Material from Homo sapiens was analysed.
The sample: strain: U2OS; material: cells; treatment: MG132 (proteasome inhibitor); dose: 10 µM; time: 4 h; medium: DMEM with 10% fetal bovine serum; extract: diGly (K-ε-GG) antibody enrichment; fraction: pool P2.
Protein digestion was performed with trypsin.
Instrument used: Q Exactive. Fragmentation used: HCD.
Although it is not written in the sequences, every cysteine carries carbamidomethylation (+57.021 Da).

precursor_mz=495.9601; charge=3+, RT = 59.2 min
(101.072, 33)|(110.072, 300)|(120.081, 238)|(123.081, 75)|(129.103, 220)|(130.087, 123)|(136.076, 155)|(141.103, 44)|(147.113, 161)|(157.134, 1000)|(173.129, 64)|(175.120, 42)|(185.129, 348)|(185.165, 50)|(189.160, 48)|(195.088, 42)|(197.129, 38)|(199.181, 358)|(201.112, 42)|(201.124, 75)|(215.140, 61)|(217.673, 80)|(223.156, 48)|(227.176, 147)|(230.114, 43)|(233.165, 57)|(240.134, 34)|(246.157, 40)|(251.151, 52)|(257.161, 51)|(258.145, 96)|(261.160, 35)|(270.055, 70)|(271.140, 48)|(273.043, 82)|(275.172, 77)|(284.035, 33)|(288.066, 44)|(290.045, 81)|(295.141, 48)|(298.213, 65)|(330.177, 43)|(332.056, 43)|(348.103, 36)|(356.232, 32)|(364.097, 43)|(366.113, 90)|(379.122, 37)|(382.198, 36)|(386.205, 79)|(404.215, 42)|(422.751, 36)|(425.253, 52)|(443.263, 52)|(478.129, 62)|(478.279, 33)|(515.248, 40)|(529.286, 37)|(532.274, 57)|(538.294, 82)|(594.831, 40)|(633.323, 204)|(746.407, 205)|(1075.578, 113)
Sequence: AIILSK(+114.04)LTQEQK, high, 99%
Modified residues: a diglycine remnant of ubiquitin on K6; Elemental formula: C65H116N18O21; Theoretical neutral mass: 1484.8562 Da; Error: +1.5 ppm; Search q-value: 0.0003; Protein match: Putative inactive deoxyuridine 5'-triphosphate nucleotidohydrolase-like protein FLJ16323 (Q6ZN92); Protein positions: 121-132; Protein's organism: Homo sapiens; Order not fixed by the main ion series: A1-I2, S5-K6
What each peak is: {"101.072": "immonium Q", "129.103": "y1-H2O", "130.087": "y1-NH3", "147.113": "y1", "157.134": "a2", "173.129": "LS-CO internal", "185.129": "b2", "197.129": "LT-H2O internal", "199.181": "II-CO internal", "201.124": "LS internal", "215.140": "LT internal", "227.176": "II internal", "230.114": "TQ internal", "257.161": "y2-H2O", "258.145": "y2-NH3", "275.172": "y2", "298.213": "b3", "330.177": "SK(+114.04) internal", "356.232": "K(+114.04)L internal", "386.205": "y3-H2O", "404.215": "y3", "425.253": "LSK(+114.04)-H2O internal", "443.263": "LSK(+114.04) internal", "515.248": "y4-NH3", "529.286": "y8-H2O²⁺", "532.274": "y4", "538.294": "y8²⁺", "594.831": "y9²⁺", "633.323": "y5", "746.407": "y6", "1075.578": "y8"}